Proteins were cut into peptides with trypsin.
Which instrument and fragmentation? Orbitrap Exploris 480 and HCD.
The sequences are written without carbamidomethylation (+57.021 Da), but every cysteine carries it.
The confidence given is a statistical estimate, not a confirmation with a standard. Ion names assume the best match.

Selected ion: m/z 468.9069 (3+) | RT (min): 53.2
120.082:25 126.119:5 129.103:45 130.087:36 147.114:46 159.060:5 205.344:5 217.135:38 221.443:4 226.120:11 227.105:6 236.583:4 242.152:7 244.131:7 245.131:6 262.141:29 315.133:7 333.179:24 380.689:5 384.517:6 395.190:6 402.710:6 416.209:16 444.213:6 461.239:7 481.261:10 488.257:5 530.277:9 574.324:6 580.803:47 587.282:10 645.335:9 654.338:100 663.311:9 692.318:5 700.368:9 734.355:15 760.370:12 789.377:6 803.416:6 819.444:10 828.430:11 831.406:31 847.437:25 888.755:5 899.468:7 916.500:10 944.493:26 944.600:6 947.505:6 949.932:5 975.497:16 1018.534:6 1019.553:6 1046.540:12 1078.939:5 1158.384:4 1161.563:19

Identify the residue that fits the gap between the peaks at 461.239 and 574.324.
Delta = 113.085; match: leucine or isoleucine (L/I) (residue mass 113.084).

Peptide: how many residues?
The peptide has 12 residues.

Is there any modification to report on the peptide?
The answer is no.

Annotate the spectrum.
120.082 imm(F) | 129.103 y1-H2O | 130.087 y1-NH3 | 147.114 y1 | 217.135 a2 | 242.152 int LQ | 244.131 y2-H2O | 245.131 b2 | 262.141 y2 | 315.133 int QAD | 333.179 y3 | 380.689 b6²⁺ | 416.209 b7²⁺ | 444.213 y4-NH3 | 461.239 y4 | 530.277 y9²⁺ | 574.324 y5 | 580.803 y10²⁺ | 645.335 y11-H2O²⁺ | 654.338 y11²⁺ | 760.370 b6 | 803.416 a7 | 831.406 b7 | 916.500 a8 | 944.493 b8

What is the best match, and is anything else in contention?
PFTREEALQADK
Match probability: 99%

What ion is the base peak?
m/z 654.338 represents y11²⁺, namely the last 11 residues (FTREEALQADK), charge 2+.

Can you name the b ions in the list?
b2, b6, b7 and b8.

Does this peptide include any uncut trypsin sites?
Uncut after R4; total 1.

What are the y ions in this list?
y1, y2, y3, y4, y5, y9, y10 and y11.